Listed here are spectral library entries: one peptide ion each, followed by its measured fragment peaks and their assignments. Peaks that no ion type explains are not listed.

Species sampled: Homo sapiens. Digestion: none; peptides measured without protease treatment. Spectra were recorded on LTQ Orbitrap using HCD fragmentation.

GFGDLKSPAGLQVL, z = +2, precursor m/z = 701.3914
1) m/z:120.080 | intensity:32 | annotation:immonium F
2) m/z:132.101 | intensity:17 | annotation:y1
3) m/z:143.117 | intensity:12 | annotation:int. GL-CO
4) m/z:171.112 | intensity:12 | annotation:int. GL
5) m/z:177.102 | intensity:72 | annotation:a2
6) m/z:200.138 | intensity:13 | annotation:int. QV-CO
7) m/z:205.096 | intensity:27 | annotation:b2
8) m/z:226.118 | intensity:4 | annotation:int. PAG
9) m/z:228.133 | intensity:11 | annotation:int. QV
10) m/z:231.169 | intensity:44 | annotation:y2
11) m/z:242.148 | intensity:15 | annotation:int. LQ
12) m/z:242.186 | intensity:4 | annotation:int. LK
13) m/z:262.117 | intensity:11 | annotation:b3
14) m/z:286.138 | intensity:4 | annotation:int. GDL
15) m/z:299.169 | intensity:13 | annotation:int. GLQ
16) m/z:313.150 | intensity:4 | annotation:int. SPAG
17) m/z:320.123 | intensity:6 | annotation:int. FGD
18) m/z:339.201 | intensity:10 | annotation:int. PAGL
19) m/z:341.217 | intensity:19 | annotation:y3-H2O
20) m/z:359.227 | intensity:7 | annotation:y3
21) m/z:377.144 | intensity:19 | annotation:b4
22) m/z:398.239 | intensity:5 | annotation:int. GLQV
23) m/z:414.233 | intensity:3 | annotation:int. GDLK
24) m/z:456.731 | intensity:5 | annotation:b10-H2O 2+
25) m/z:462.233 | intensity:12 | annotation:a5
26) m/z:465.737 | intensity:6 | annotation:b10 2+
27) m/z:467.259 | intensity:15 | annotation:int. PAGLQ
28) m/z:490.227 | intensity:21 | annotation:b5
29) m/z:513.273 | intensity:9 | annotation:b11-H2O 2+
30) m/z:522.278 | intensity:26 | annotation:b11 2+
31) m/z:566.328 | intensity:5 | annotation:int. PAGLQV
32) m/z:577.302 | intensity:14 | annotation:b12-H2O 2+
33) m/z:586.306 | intensity:13 | annotation:b12 2+
34) m/z:618.323 | intensity:11 | annotation:b6
35) m/z:626.839 | intensity:3 | annotation:b13-H2O 2+
36) m/z:635.841 | intensity:6 | annotation:b13 2+
37) m/z:697.423 | intensity:8 | annotation:y7
38) m/z:705.354 | intensity:26 | annotation:b7
39) m/z:784.454 | intensity:5 | annotation:y8
40) m/z:873.442 | intensity:25 | annotation:b9
41) m/z:912.455 | intensity:6 | annotation:b10-H2O
42) m/z:912.551 | intensity:11 | annotation:y9
43) m/z:930.464 | intensity:100 | annotation:b10
44) m/z:1015.553 | intensity:4 | annotation:a11
45) m/z:1025.536 | intensity:11 | annotation:b11-H2O
46) m/z:1025.637 | intensity:4 | annotation:y10
47) m/z:1043.548 | intensity:88 | annotation:b11
48) m/z:1153.594 | intensity:10 | annotation:b12-H2O
49) m/z:1171.605 | intensity:63 | annotation:b12
50) m/z:1197.685 | intensity:8 | annotation:y12
ID confidence: near certain, 99%

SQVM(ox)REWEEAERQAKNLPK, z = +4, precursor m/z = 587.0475
1) m/z:129.102 | intensity:9 | annotation:y1-H2O
2) m/z:147.112 | intensity:3 | annotation:y1
3) m/z:159.091 | intensity:6 | annotation:immonium W
4) m/z:188.102 | intensity:2 | annotation:a2
5) m/z:198.086 | intensity:2 | annotation:b2-H2O
6) m/z:199.071 | intensity:6 | annotation:b2-NH3
7) m/z:200.139 | intensity:2 | annotation:int. AK
8) m/z:216.097 | intensity:40 | annotation:b2
9) m/z:226.154 | intensity:6 | annotation:y2-H2O
10) m/z:244.164 | intensity:28 | annotation:y2
11) m/z:315.165 | intensity:3 | annotation:b3
12) m/z:357.248 | intensity:3 | annotation:y3
13) m/z:467.215 | intensity:2 | annotation:b7 2+
14) m/z:471.292 | intensity:1 | annotation:y4
15) m/z:477.793 | intensity:2 | annotation:y8 2+
16) m/z:532.251 | intensity:2 | annotation:int. VM(ox)RE
17) m/z:542.315 | intensity:1 | annotation:y9 2+
18) m/z:577.834 | intensity:9 | annotation:y10 2+
19) m/z:582.542 | intensity:2 | annotation:precursor-H2O 4+
20) m/z:582.791 | intensity:4 | annotation:precursor-NH3 4+
21) m/z:583.039 | intensity:4 | annotation:precursor-NH3 4+ 13C
22) m/z:628.660 | intensity:7 | annotation:y15 3+
23) m/z:633.351 | intensity:2 | annotation:y11-H2O 2+
24) m/z:642.355 | intensity:18 | annotation:y11 2+
25) m/z:677.672 | intensity:26 | annotation:y16 3+
26) m/z:697.871 | intensity:4 | annotation:y12-H2O 2+
27) m/z:706.877 | intensity:18 | annotation:y12 2+
28) m/z:710.695 | intensity:100 | annotation:y17 3+
29) m/z:747.342 | intensity:4 | annotation:b6
30) m/z:753.381 | intensity:5 | annotation:y18 3+
31) m/z:799.916 | intensity:7 | annotation:y13 2+
32) m/z:864.433 | intensity:2 | annotation:y14 2+
ID confidence: near certain, 99%